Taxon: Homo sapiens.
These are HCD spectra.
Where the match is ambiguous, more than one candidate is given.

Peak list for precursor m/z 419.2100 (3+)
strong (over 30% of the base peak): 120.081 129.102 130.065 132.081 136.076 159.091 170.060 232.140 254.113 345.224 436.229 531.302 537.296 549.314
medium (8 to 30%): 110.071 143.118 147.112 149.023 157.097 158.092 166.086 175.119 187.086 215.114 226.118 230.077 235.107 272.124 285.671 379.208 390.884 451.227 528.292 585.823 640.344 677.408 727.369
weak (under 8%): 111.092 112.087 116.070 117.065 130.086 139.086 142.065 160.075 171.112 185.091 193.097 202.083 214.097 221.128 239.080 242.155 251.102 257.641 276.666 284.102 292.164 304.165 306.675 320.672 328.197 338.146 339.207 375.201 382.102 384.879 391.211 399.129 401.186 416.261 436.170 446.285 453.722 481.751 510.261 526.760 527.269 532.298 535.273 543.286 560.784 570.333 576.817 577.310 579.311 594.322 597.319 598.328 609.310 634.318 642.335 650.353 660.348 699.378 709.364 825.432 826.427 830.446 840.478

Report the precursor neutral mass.
1254.608 Da, from (m/z − 1.00728) × 3.

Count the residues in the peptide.
Number of residues: 10.

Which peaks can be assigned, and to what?
112.09 is imm(R-NH3), 120.08 is imm(F), 136.08 is imm(Y), 158.09 is y1-NH3, 159.09 is imm(W), 175.12 is y1, 215.11 is y2-NH3, 232.14 is y2, 284.10 is b2-NH3, 339.21 is y6++, 375.20 is internal-LGFG, 379.21 is y3, 399.13 is b3-NH3, 436.23 is y4, 526.76 is y9-NH3++, 535.27 is y9++, 549.31 is y5, 677.41 is y6, 840.48 is y7

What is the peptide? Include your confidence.
WNDYKLGFGR
Certainty: high

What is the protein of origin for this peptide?
Microfibril-associated glycoprotein 4 (MFAP4, P55083), residues 96 to 105.

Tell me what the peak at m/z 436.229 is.
m/z 436.229 is y4: the last 4 residues (GFGR), charge 1+.